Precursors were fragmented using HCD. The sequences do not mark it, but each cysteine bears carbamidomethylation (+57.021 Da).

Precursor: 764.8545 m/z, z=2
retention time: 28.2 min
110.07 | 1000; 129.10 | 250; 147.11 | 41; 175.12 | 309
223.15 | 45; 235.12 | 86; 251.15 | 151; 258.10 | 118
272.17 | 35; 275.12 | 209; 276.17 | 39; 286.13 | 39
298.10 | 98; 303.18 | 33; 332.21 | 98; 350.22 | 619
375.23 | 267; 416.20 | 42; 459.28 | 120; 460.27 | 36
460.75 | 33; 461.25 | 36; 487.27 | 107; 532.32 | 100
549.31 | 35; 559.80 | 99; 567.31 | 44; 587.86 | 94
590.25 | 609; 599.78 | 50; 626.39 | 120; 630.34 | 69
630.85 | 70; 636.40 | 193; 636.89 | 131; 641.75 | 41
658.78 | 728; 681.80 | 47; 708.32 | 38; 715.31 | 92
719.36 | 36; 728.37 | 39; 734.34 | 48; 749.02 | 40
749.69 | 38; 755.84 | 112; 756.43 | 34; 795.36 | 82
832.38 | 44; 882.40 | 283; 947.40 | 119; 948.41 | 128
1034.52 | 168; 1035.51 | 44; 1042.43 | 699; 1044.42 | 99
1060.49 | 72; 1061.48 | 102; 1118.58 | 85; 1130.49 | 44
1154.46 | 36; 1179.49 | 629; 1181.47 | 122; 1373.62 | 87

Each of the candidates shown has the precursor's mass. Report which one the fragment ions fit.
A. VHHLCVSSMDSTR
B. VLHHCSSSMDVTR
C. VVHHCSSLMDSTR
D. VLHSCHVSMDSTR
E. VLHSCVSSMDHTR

VLHHCSSSMDVTR, labeled B.

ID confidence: confident
Ions assigned: 110.07: immonium H; 175.12: y1; 223.15: internal LH-CO; 251.15: internal LH; 275.12: internal HH; 276.17: y2; 298.10: internal HC; 332.21: b3-H2O; 350.22: b3; 375.23: y3; 459.28: a4; 487.27: b4; 590.25: y10++; 658.78: y11++; 715.31: y12++; 734.34: b6; 795.36: y7; 882.40: y8; 1042.43: y9; 1154.46: b10; 1179.49: y10